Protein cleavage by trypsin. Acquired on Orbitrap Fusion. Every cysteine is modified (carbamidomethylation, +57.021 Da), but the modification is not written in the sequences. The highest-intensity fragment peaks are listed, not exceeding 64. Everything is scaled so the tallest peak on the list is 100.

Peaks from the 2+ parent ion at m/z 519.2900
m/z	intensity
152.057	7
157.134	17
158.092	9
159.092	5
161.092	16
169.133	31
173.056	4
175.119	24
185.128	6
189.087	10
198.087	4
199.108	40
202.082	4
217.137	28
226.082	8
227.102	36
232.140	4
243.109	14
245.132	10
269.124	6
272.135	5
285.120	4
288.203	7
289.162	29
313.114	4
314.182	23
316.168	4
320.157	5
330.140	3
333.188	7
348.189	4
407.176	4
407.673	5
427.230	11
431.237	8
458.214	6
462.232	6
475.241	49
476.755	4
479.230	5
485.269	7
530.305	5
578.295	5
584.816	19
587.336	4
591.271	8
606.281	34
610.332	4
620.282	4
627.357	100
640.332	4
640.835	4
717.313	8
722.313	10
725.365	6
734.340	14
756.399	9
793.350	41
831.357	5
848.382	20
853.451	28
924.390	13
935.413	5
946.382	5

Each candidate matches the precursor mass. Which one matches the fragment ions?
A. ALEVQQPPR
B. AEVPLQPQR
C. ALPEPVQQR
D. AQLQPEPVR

(C)

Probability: 99%
Identified fragments: 627.357 is y5 | 853.451 is y7 | 175.119 is y1 | 314.182 is y5++ | 157.134 is a2 | 427.230 is y7++ | 158.092 is y1-NH3 | 756.399 is y6 | 431.237 is y3 | 185.128 is b2 | 530.305 is y4 | 610.332 is y5-NH3
Probable second peptide in the scan: TSNQMWGGR (2+, m/z 518.74): 189.087 is b2 | 232.140 is y2 | 289.162 is y3 | 475.241 is y4 | 606.281 is y5 | 734.340 is y6 | 848.382 is y7 | 935.413 is y8